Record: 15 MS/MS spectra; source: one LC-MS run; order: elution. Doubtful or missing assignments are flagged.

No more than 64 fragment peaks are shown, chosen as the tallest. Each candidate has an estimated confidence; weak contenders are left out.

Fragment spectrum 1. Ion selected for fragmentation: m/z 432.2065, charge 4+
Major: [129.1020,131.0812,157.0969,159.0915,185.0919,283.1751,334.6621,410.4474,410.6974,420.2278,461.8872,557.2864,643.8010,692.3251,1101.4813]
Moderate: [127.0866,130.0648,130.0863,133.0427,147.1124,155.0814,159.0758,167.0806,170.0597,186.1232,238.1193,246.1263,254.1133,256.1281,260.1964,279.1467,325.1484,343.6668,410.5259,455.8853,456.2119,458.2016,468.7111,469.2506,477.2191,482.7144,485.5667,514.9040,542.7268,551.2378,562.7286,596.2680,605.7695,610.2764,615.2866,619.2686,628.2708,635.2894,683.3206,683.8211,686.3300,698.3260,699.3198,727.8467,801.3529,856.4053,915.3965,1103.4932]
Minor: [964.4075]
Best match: SPSAPGKWNDEHC(cam)LK
Confidence: near certain
Other possibilities: n/a
Mods: carbamidomethylation on C13; Calculated mass: 1724.7941 Da; Bond coverage: 14 of 14; Protein match: P-selectin (SELP, P16109)
Ions assigned: y1 147.11 | y2 260.20 | y3 420.23 | y4 557.29 | y4 2+ 279.15 | y5 686.33 | y5 2+ 343.67 | y6 801.35 | y7 915.40 | y7 2+ 458.20 | y8 1101.48 | y8 2+ 551.24 | y9 2+ 615.29 | y9 3+ 410.53 | y10 2+ 643.80 | y11 2+ 692.33 | y11 3+ 461.89 | y12 2+ 727.85 | y12 3+ 485.57 | y14 4+ 410.45 | b2 185.09 | y1-H2O 129.10 | y1-NH3 130.09 | y5-H2O 2+ 334.66 | y8-NH3 2+ 542.73 | y10-NH3 2+ 635.29 | y11-H2O 2+ 683.32 | y11-NH3 2+ 683.82 | b2-H2O 167.08 | b3-H2O 254.11 | b4-H2O 325.15 | a2 157.10 | internal PG-CO 127.09 | internal SA-CO 131.08 | internal PG 155.08 | internal SA 159.08 | internal GK 186.12 | internal PSA-H2O 238.12 | internal PSA 256.13 | internal PGK 283.18 | internal PGKWND 698.33 | immonium C(cam) 133.04 | immonium W 159.09 | y14 4+ isotope 410.70

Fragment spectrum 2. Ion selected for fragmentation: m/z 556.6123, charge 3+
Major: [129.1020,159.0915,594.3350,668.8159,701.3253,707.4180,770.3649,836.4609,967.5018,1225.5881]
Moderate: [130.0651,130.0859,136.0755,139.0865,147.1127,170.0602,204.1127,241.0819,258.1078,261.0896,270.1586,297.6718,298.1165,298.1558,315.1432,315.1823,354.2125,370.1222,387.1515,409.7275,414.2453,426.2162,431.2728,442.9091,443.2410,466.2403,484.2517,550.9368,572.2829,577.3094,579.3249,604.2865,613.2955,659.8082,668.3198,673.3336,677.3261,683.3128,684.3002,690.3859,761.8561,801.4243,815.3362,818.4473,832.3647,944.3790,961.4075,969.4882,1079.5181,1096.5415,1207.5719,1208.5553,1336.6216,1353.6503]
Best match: KWQEEMELYRQK
Confidence: near certain
Other possibilities: n/a
Mods: none; Calculated mass: 1666.8137 Da; Bond coverage: 10 of 11; Protein match: Apolipoprotein A-I (APOA1, P02647)
Ions assigned: y1 147.11 | y3 431.27 | y4 594.34 | y4 2+ 297.67 | y5 707.42 | y5 2+ 354.21 | y6 836.46 | y7 967.50 | y7 2+ 484.25 | y8 1096.54 | y9 1225.59 | y9 2+ 613.30 | y10 1353.65 | y10 2+ 677.33 | y11 2+ 770.36 | b2 315.18 | b3 443.24 | b4 572.28 | b5 701.33 | b6 832.36 | b7 961.41 | y1-H2O 129.10 | y1-NH3 130.09 | y3-NH3 414.25 | y4-NH3 577.31 | y5-NH3 690.39 | y6-H2O 818.45 | y6-H2O 2+ 409.73 | y8-NH3 1079.52 | y9-H2O 1207.57 | y9-NH3 1208.56 | y9-H2O 2+ 604.29 | y10-NH3 1336.62 | y10-H2O 2+ 668.32 | y10-NH3 2+ 668.82 | y11-NH3 2+ 761.86 | b2-NH3 298.16 | b3-NH3 426.22 | b5-H2O 683.31 | b5-NH3 684.30 | b6-NH3 815.34 | b7-NH3 944.38 | a5 673.33 | precursor-NH3 3+ 550.94 | internal QE 258.11 | internal EM 261.09 | internal WQ 315.14 | internal QEE 387.15 | immonium Y 136.08 | immonium W 159.09

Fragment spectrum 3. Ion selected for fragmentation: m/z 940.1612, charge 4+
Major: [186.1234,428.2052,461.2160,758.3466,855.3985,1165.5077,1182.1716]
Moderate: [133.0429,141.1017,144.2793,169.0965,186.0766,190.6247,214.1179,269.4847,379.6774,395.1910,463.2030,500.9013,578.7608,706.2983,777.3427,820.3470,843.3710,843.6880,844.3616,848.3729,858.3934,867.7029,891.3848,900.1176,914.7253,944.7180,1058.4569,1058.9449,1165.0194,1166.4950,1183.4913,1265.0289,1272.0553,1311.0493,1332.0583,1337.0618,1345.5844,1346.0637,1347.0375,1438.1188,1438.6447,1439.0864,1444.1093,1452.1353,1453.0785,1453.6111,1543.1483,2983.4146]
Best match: NVPNC(cam)GRGYHLNEEGTRC(cam)VDVDEC(cam)APPAEPC(cam)GK
Confidence: very likely
Other possibilities: n/a
Mods: carbamidomethylation on C5, carbamidomethylation on C18, carbamidomethylation on C24 and carbamidomethylation on C31; Calculated mass: 3756.6137 Da; Bond coverage: 8 of 32; Protein match: Fibulin-1 (FBLN1, P23142)
Ions assigned: y4 461.22 | y7 758.35 | y7 2+ 379.68 | y28 3+ 1058.46 | y31 3+ 1182.17 | b2 214.12 | b20 2+ 1165.02 | b22 2+ 1272.06 | b22 3+ 848.37 | b23 3+ 891.38 | b24 3+ 944.72 | y13-H2O 2+ 706.30 | a2 186.12 | internal AP-CO 141.10 | internal AP 169.10 | internal PPAE 395.19 | immonium C(cam) 133.04

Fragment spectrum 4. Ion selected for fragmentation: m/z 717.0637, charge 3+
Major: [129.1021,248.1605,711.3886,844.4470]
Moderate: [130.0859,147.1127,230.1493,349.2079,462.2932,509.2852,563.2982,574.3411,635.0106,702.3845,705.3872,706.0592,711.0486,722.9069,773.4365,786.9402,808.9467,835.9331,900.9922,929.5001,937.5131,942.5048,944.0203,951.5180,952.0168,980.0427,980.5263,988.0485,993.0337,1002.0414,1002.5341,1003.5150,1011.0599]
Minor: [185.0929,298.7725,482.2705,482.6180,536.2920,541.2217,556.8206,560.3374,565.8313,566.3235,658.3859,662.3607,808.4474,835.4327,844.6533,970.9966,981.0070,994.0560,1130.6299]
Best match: HGLRALRETLPAEQDLTTK
Confidence: very likely
Other possibilities: n/a
Mods: none; Calculated mass: 2148.1651 Da; Bond coverage: 8 of 18; Protein match: Proteasome subunit alpha type-1 (PSMA1, P25786)
Ions assigned: y1 147.11 | y2 248.16 | y3 349.21 | y4 462.29 | y6 705.39 | b10 2+ 574.34 | b12 2+ 658.39 | b13 2+ 722.91 | b14 2+ 786.94 | b15 2+ 844.45 | b16 2+ 900.99 | b17 2+ 951.52 | b18 2+ 1002.04 | y1-H2O 129.10 | y1-NH3 130.09 | y2-H2O 230.15 | b9-NH3 2+ 509.29 | b10-NH3 2+ 565.83 | b15-NH3 2+ 835.93 | b17-H2O 2+ 942.50 | b18-H2O 2+ 993.03 | precursor-NH3 3+ 711.39 | b17 2+ isotope 952.02 | b18 2+ isotope 1002.53

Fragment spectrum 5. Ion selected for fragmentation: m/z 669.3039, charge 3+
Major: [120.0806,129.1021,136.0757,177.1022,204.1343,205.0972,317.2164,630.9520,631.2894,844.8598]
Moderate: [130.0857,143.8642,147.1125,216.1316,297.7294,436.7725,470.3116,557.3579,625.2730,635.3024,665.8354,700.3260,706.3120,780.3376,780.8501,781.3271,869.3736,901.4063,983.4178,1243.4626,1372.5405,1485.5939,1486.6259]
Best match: GFLEC(cam)GIC(cam)RC(cam)DTGYIGK
Confidence: very likely
Other possibilities: n/a
Mods: carbamidomethylation on C5, carbamidomethylation on C8 and carbamidomethylation on C10; Calculated mass: 2004.8856 Da; Bond coverage: 7 of 16; Protein match: Integrin beta-2 (ITGB2, P05107)
Ions assigned: y1 147.11 | y2 204.13 | y3 317.22 | y12 2+ 700.33 | y13 2+ 780.34 | y14 2+ 844.86 | y15 2+ 901.41 | b2 205.10 | y1-H2O 129.10 | y1-NH3 130.09 | a2 177.10 | immonium F 120.08 | immonium Y 136.08

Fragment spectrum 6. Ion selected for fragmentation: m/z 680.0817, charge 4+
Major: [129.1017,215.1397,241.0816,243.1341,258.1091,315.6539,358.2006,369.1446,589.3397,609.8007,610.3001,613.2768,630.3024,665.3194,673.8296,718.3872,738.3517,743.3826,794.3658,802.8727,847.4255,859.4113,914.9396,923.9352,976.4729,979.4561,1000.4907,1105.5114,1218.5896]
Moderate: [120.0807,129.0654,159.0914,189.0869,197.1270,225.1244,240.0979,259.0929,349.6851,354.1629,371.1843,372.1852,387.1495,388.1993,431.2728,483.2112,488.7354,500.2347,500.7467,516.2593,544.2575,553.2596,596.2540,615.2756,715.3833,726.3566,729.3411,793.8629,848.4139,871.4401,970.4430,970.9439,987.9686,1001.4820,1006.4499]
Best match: KMQQNIQELEEQLEEEESARQK
Confidence: near certain
Other possibilities: n/a
Mods: none; Calculated mass: 2716.2974 Da; Bond coverage: 16 of 21; Protein match: Myosin-9 (MYH9, P35579)
Ions assigned: y3 431.27 | y5 589.34 | y6 718.39 | y7 847.43 | y8 976.47 | y8 2+ 488.74 | y9 1105.51 | y9 2+ 553.26 | y10 1218.59 | y10 2+ 609.80 | y11 2+ 673.83 | y12 2+ 738.35 | y13 2+ 802.87 | y14 2+ 859.41 | y15 2+ 923.94 | y16 2+ 987.97 | b3 388.20 | b4 516.26 | b5 630.30 | b5 2+ 315.65 | b6 743.38 | b7 871.44 | b8 1000.49 | b8 2+ 500.75 | y1-H2O 129.10 | y9-H2O 2+ 544.26 | y11-NH3 2+ 665.32 | y12-H2O 2+ 729.34 | y13-H2O 2+ 793.86 | y13-NH3 2+ 794.37 | y15-H2O 2+ 914.94 | y16-NH3 2+ 979.46 | b5-NH3 613.28 | b6-NH3 726.36 | internal EL-CO 215.14 | internal EL-H2O 225.12 | internal QE-H2O 240.10 | internal EE-H2O 241.08 | internal EL 243.13 | internal QE 258.11 | internal EE 259.09 | internal EEQ 387.15 | internal QELE 500.23 | y10 2+ isotope 610.30

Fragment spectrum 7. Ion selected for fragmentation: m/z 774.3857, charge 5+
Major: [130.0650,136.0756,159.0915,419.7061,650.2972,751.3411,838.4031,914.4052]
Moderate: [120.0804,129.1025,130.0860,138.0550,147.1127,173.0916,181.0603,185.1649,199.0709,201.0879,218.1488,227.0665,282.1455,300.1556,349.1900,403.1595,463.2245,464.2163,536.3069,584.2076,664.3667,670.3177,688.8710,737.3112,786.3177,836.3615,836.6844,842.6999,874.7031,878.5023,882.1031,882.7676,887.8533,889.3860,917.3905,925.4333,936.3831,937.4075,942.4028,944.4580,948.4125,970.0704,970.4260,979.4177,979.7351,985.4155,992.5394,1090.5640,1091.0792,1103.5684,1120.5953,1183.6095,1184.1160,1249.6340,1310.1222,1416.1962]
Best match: LVLIRHGESAWNLENRFSGWYDADLSPAGHEEAK
Confidence: very likely
Other possibilities: n/a
Mods: none; Calculated mass: 3866.8765 Da; Bond coverage: 9 of 33; Protein match: Phosphoglycerate mutase 1 (PGAM1, P18669)
Ions assigned: y1 147.11 | y2 218.15 | y6 670.32 | y8 838.40 | y8 2+ 419.71 | y9 925.43 | y9 2+ 463.22 | b12 2+ 688.87 | b19 2+ 1090.56 | b20 2+ 1183.61 | b22 3+ 882.10 | y1-H2O 129.10 | y1-NH3 130.09 | y15-NH3 2+ 836.36 | a2 185.16 | internal ADL 300.16 | immonium F 120.08 | immonium Y 136.08 | immonium W 159.09 | b20 2+ isotope 1184.12

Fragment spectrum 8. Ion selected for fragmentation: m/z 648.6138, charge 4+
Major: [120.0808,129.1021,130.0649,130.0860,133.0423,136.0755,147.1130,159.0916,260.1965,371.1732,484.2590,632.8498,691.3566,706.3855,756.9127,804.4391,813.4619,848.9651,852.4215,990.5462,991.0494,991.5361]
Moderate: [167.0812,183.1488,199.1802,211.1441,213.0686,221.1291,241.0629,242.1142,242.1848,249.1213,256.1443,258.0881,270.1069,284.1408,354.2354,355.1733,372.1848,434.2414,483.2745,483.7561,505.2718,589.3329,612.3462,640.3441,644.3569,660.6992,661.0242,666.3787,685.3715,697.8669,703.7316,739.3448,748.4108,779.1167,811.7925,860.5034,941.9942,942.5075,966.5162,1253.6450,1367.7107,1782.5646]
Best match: C(cam)PLLKPWALTFSYGRALQASALK
Confidence: near certain
Other possibilities: n/a
Mods: carbamidomethylation on C1; Calculated mass: 2590.4094 Da; Bond coverage: 13 of 22; Protein match: Fructose-bisphosphate aldolase A (ALDOA, P04075)
Ions assigned: y1 147.11 | y2 260.20 | y11 2+ 589.33 | y12 2+ 632.85 | y13 2+ 706.39 | y14 2+ 756.91 | y15 2+ 813.46 | y16 2+ 848.97 | y17 2+ 941.99 | y18 2+ 990.55 | y18 3+ 660.70 | b2 258.09 | b3 371.17 | b4 484.26 | b5 612.35 | b8 966.52 | b8 2+ 483.76 | y1-H2O 129.10 | y1-NH3 130.09 | y2-H2O 242.18 | y13-NH3 2+ 697.87 | y14-NH3 2+ 748.41 | y15-H2O 2+ 804.44 | a1 133.04 | precursor-NH3 4+ 644.36 | internal PL-CO 183.15 | internal PL 211.14 | internal TF-CO 221.13 | internal TF 249.12 | internal PW-CO 256.14 | internal PW 284.14 | internal PWA 355.17 | immonium F 120.08 | immonium Y 136.08 | immonium W 159.09 | y18 2+ isotope 991.05

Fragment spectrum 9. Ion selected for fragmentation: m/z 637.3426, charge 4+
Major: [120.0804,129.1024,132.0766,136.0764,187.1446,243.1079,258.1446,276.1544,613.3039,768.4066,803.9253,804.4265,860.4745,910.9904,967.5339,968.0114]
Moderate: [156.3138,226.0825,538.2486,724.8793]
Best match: NQEQLLTLASILREDGKVFDEK
Confidence: very likely
Other possibilities: n/a
Mods: none; Calculated mass: 2545.3388 Da; Bond coverage: 9 of 21; Protein match: Heme-binding protein 2 (HEBP2, Q9Y5Z4)
Ions assigned: y2 276.15 | y4 538.25 | y12 2+ 724.88 | y13 2+ 768.41 | y14 2+ 803.93 | y15 2+ 860.47 | y16 2+ 910.99 | y17 2+ 967.53 | b2 243.11 | b5 613.30 | y1-H2O 129.10 | y2-H2O 258.14 | y7-H2O 804.43 | b2-NH3 226.08 | immonium F 120.08

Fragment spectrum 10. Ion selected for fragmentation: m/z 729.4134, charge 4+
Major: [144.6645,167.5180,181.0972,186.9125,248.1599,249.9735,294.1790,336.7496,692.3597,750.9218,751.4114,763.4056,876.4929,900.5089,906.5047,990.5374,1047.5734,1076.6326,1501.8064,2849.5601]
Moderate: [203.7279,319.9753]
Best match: LRTSSFALNLPTLPEVKFPEVDVLTK
Confidence: very likely
Other possibilities: n/a
Mods: none; Calculated mass: 2913.6215 Da; Bond coverage: 9 of 25; Protein match: Apolipoprotein B-100 (APOB, P04114)
Ions assigned: y2 248.16 | y8 900.51 | y9 1047.57 | y13 2+ 750.92 | y16 2+ 906.50 | y19 2+ 1076.63 | b6 692.36 | b7 763.41 | b8 876.49 | b9 990.54

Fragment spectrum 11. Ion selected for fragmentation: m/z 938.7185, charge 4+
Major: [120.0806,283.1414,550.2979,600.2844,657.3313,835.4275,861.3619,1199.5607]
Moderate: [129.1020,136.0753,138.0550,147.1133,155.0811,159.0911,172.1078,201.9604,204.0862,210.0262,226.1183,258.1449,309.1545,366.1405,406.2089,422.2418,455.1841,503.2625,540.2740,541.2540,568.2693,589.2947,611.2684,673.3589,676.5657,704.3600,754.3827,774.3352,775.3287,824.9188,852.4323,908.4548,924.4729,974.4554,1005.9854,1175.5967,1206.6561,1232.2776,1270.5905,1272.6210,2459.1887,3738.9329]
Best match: DGIPGQPGLPGPPGPPGPPGPPGLGGNFAPQLSYGYDEK
Confidence: toss-up
Other possibilities: n/a
Ions assigned: y1 147.11 | y5 611.27 | y6 774.34 | y7 861.36 | y8 974.46 | y10 1199.56 | y10 2+ 600.28 | y11 1270.59 | b6 568.27 | b9 835.43 | y1-H2O 129.10 | a3 258.14 | internal PG 155.08 | internal QP 226.12 | internal PGQ 283.14 | internal GPPG 309.15 | internal PGPPG 406.21 | internal PGLPG 422.24 | internal PGPPGP 503.26 | internal PGQPGL 550.30 | immonium F 120.08 | immonium Y 136.08

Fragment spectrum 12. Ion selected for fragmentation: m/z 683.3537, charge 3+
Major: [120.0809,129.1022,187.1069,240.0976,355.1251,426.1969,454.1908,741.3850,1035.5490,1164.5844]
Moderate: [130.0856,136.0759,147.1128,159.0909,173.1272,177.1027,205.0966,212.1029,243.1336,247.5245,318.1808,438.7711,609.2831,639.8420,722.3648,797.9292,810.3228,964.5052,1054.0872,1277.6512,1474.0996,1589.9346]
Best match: (pyro)-QQDVLGFLEANKIGFEEK
Confidence: near certain
Other possibilities: n/a
Mods: cyclisation to pyroglutamate on the N-terminus; Calculated mass: 2047.0262 Da; Bond coverage: 11 of 17; Protein match: Adapter SH3BGRL (SH3BGRL, O75368)
Ions assigned: y1 147.11 | y5 609.28 | y6 722.36 | y8 964.51 | y9 1035.55 | y10 1164.58 | y11 1277.65 | y13 2+ 741.39 | y14 2+ 797.93 | b2 240.10 | b3 355.13 | b4 454.19 | y1-H2O 129.10 | y1-NH3 130.09 | a2 212.10 | a4 426.20 | internal GF-CO 177.10 | internal GF 205.10 | internal LE 243.13 | internal LGF 318.18 | immonium F 120.08

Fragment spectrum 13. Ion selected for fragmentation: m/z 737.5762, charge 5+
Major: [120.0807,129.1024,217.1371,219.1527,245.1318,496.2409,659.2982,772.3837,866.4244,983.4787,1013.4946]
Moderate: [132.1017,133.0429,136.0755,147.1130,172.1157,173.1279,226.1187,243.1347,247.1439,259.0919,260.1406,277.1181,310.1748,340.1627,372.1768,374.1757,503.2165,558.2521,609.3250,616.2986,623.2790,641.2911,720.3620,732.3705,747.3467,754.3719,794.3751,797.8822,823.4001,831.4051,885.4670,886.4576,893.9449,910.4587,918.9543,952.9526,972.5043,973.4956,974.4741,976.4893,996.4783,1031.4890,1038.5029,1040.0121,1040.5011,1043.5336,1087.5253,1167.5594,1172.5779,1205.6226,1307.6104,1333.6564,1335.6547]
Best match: VFDEFKPLVEEPQNLIKQNC(cam)ELFEQLGEYK
Confidence: very likely
Other possibilities: n/a
Mods: carbamidomethylation on C20; Calculated mass: 3682.8229 Da; Bond coverage: 9 of 29; Protein match: Albumin (ALB, P02768)
Ions assigned: y1 147.11 | y2 310.17 | y4 496.24 | y5 609.33 | y7 866.42 | y8 1013.49 | y24 3+ 973.50 | b2 247.14 | b11 1333.66 | y1-H2O 129.10 | y6-NH3 720.36 | y8-NH3 996.48 | a2 219.15 | internal PQN 340.16 | immonium F 120.08 | immonium C(cam) 133.04 | immonium Y 136.08

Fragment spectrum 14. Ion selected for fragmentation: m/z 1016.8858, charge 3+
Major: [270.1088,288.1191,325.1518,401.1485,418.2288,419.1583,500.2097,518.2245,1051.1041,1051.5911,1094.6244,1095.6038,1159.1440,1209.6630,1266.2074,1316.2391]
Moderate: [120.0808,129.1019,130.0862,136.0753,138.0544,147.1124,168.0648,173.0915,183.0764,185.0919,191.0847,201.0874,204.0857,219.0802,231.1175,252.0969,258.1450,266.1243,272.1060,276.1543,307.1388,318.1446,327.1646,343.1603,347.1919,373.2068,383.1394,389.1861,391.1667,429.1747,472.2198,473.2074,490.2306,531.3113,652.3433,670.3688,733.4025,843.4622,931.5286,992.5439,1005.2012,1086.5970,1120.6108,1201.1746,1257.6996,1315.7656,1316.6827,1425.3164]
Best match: EASMVITESPAALQLRYLQTLTTIAAEK
Confidence: near certain
Other possibilities: n/a
Mods: none; Calculated mass: 3047.6213 Da; Bond coverage: 15 of 27; Protein match: Stomatin (STOM, P27105)
Ions assigned: y1 147.11 | y2 276.15 | y3 347.19 | y4 418.23 | y5 531.31 | y7 733.40 | y16 2+ 931.53 | y19 2+ 1051.10 | y20 2+ 1094.62 | y21 2+ 1159.14 | y22 2+ 1209.66 | y23 2+ 1266.21 | b2 201.09 | b3 288.12 | b4 419.16 | b5 518.22 | y1-H2O 129.10 | y1-NH3 130.09 | y2-H2O 258.15 | y23-NH3 2+ 1257.70 | b2-H2O 183.08 | b3-H2O 270.11 | b4-H2O 401.15 | b5-H2O 500.21 | a2 173.09 | a4 391.17 | a5 490.23 | internal SP 185.09 | internal SM-CO 191.08 | internal SM 219.08 | internal MV 231.12 | internal SPAA 327.16 | internal ASMV 389.19 | immonium Y 136.08

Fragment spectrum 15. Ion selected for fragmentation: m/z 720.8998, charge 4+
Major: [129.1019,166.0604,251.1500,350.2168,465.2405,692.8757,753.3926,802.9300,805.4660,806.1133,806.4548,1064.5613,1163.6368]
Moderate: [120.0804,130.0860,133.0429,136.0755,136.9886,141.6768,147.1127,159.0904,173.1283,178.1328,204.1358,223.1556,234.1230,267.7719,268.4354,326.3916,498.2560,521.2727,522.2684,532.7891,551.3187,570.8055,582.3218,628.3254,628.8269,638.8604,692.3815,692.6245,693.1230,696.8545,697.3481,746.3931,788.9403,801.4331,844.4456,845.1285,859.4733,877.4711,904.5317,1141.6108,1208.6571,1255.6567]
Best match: LHVDPENFRLLGNVLVC(cam)VLARNFGK
Confidence: near certain
Other possibilities: n/a
Mods: carbamidomethylation on C17; Calculated mass: 2879.5592 Da; Bond coverage: 14 of 24; Protein match: Hemoglobin subunit delta (HBD, P02042)
Ions assigned: y1 147.11 | y2 204.14 | y6 692.38 | y7 805.47 | y8 904.53 | y9 1064.56 | y9 2+ 532.79 | y10 1163.64 | y10 2+ 582.32 | y11 2+ 638.86 | y22 3+ 844.45 | y23 3+ 877.47 | y24 4+ 692.62 | b2 251.15 | b3 350.22 | b4 465.24 | b13 2+ 753.39 | b14 2+ 802.93 | b15 2+ 859.47 | b21 2+ 1208.66 | b21 3+ 806.11 | y1-H2O 129.10 | y1-NH3 130.09 | a2 223.16 | immonium F 120.08 | immonium C(cam) 133.04 | y24 4+ isotope 692.88 | y24 4+ 2nd isotope 693.12 | b21 3+ isotope 806.45

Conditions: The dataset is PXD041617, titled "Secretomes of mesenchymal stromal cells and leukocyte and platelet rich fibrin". The biological material was derived from Homo sapiens. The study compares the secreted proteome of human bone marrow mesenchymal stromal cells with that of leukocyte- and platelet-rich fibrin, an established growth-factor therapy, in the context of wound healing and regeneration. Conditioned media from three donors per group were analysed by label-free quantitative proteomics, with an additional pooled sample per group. Sample conditions: material: L-PRF conditioned medium; extract: conditioned medium, 3 kDa ultrafiltration. Digest: trypsin. The instrument in this experiment was LTQ Orbitrap Elite; ions were fragmented by HCD.